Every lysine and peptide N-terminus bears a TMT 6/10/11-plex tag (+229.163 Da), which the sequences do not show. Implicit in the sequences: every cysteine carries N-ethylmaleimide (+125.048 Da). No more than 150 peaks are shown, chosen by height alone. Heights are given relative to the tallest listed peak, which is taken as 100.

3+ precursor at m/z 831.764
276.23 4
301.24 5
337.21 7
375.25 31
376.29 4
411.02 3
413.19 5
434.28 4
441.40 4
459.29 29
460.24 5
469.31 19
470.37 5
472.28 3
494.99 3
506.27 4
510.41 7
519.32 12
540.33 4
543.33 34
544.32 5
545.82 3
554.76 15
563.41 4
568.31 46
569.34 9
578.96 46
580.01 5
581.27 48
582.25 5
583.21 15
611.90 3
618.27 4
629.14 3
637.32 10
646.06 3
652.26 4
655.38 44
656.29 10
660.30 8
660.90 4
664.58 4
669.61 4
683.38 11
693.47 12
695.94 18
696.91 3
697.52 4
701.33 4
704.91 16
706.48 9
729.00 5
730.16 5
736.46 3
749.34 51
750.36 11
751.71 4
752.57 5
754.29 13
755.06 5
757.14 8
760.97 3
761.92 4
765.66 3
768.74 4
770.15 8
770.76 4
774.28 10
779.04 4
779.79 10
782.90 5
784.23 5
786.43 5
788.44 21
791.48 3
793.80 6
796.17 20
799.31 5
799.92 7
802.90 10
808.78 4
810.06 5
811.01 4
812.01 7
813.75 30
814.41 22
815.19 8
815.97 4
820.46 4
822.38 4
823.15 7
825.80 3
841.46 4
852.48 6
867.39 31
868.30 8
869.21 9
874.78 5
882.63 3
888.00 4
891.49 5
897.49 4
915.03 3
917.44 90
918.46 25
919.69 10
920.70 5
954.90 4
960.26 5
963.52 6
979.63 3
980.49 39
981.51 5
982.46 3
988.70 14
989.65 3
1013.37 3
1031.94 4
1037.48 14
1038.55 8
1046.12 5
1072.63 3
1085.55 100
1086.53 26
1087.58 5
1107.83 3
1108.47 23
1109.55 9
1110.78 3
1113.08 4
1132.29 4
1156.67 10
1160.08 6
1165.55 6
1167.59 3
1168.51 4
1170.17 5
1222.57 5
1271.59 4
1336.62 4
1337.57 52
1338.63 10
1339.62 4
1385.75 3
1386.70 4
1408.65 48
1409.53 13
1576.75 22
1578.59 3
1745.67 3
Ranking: {"D[Dehydrated]AAVSPDLGAGGDAPAPAPAPAHTR": 0.85}
Modifications: dehydration on D1
Explained intensity: 67%
Bonds covered: 18 of 24
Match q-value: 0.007
Protein match: Diacylglycerol O-acyltransferase 1 (Dgat1, Q9Z2A7)
Protein positions: 36-60
Protein's organism: Mus musculus
Precursor neutral mass: 2492.270 Da
Stretches of unproven order: D1-A3, P6-D7, P15-A16, P21-A22, H23-T24
Annotated peaks:
375.25 → y7^2
413.19 → y3
459.29 → y9^2
469.31 → b3
470.37 → b3 isotope
519.32 → b9^2
543.33 → y11^2 or y18^3
554.76 → b10^2
568.31 → b4
569.34 → b4 isotope
578.96 → y12^2
581.27 → y5
582.25 → y5 isotope
637.32 → b5-18
652.26 → y6
655.38 → b5
656.29 → b5 isotope
660.30 → b13-18^2
693.47 → y15^2
695.94 → b14-18^2
704.91 → b14^2
729.00 → y16^2
749.34 → y7
750.36 → y7 isotope
757.14 → y17^2
779.79 → b16-18^2
813.75 → y18^2
820.46 → y8
867.39 → b7
868.30 → b7 isotope
917.44 → y9
918.46 → y9 isotope
980.49 → b8
981.51 → b8 isotope
1037.48 → b9
1038.55 → b9 isotope
1085.55 → y11
1086.53 → y11 isotope
1108.47 → b10
1156.67 → y12
1160.08 → b24^2
1165.55 → b11
1222.57 → b12
1271.59 → y13
1337.57 → b13
1338.63 → b13 isotope
1385.75 → y15
1408.65 → b14
1409.53 → b14 isotope
1576.75 → b16

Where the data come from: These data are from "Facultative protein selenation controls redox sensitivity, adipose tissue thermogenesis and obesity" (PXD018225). The sample comes from Mus musculus. Digestion enzyme: trypsin. Acquisition: CID on LTQ Orbitrap Velos. Fragment m/z values are accurate only to about 0.5.